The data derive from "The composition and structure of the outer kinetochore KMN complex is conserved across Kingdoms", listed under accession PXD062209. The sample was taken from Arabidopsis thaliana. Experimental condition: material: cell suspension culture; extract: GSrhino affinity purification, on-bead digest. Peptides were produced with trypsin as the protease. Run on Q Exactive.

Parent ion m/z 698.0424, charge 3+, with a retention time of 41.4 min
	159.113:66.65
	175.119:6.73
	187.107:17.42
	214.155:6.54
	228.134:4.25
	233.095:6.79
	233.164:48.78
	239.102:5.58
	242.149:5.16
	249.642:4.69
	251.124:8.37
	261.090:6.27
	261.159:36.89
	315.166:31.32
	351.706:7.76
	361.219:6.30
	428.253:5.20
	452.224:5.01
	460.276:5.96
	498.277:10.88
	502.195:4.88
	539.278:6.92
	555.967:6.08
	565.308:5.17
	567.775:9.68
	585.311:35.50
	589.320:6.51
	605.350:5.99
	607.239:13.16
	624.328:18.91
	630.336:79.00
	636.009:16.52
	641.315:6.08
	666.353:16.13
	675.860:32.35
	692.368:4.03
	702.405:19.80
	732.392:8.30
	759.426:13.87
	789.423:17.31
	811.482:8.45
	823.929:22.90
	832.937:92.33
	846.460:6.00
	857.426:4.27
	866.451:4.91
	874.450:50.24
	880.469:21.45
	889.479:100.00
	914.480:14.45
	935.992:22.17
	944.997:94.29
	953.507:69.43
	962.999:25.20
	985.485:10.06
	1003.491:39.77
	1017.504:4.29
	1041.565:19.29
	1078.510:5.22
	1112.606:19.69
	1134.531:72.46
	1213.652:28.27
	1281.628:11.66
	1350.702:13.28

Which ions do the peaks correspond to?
{"175.12": "y1", "361.22": "y3", "498.28": "y4", "249.64": "y4++", "585.31": "y5", "811.48": "y7", "1041.57": "y9", "1112.61": "y10", "1213.65": "y11", "1350.70": "y12", "675.86": "y12++", "732.39": "y13++", "789.42": "y14++", "832.94": "y15++", "889.48": "y16++", "953.51": "y17++", "636.01": "y17+++", "187.11": "b2", "315.17": "b3", "428.25": "b4", "1281.63": "b12", "866.45": "b16++", "823.93": "y15-H2O++", "880.47": "y16-H2O++", "945.00": "y17-NH3++", "159.11": "a2", "692.37": "precursor-NH3+++", "214.16": "internal QL-CO", "228.13": "internal VQ", "242.15": "internal QL", "452.22": "internal SNLH"}

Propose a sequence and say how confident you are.
SVQLSNLHTATELLSHSVR
ID confidence: confident